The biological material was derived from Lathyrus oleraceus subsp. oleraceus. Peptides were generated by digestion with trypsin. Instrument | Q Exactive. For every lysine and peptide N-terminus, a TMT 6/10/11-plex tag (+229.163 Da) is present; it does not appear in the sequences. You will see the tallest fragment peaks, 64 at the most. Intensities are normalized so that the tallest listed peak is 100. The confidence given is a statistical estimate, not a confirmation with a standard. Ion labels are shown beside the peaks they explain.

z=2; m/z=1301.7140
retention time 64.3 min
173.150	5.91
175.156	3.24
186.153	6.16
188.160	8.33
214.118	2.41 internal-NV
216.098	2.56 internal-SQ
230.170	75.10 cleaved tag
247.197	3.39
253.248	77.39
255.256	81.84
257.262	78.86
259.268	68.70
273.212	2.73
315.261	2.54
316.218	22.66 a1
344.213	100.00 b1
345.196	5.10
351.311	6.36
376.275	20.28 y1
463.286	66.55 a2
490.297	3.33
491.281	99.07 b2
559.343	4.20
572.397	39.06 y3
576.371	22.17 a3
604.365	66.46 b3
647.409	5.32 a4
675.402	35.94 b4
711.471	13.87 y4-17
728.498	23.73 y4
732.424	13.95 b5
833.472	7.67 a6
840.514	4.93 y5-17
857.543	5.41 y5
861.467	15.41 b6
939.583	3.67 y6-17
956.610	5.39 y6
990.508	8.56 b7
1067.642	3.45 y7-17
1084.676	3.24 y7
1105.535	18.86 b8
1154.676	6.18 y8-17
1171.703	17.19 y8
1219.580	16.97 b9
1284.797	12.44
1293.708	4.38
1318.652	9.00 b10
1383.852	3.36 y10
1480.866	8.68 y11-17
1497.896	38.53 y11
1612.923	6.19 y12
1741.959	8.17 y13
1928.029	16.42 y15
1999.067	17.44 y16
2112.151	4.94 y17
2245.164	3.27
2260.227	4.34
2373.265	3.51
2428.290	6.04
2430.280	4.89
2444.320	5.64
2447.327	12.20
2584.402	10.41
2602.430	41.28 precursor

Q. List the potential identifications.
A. NFLAGEEDNVISQVERPVK 0.99

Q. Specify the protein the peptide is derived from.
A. Provicilin (P02854, Pisum sativum), residues 379 to 397; it is shared, with other genes numbering 7.

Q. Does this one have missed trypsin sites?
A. No missed cleavages.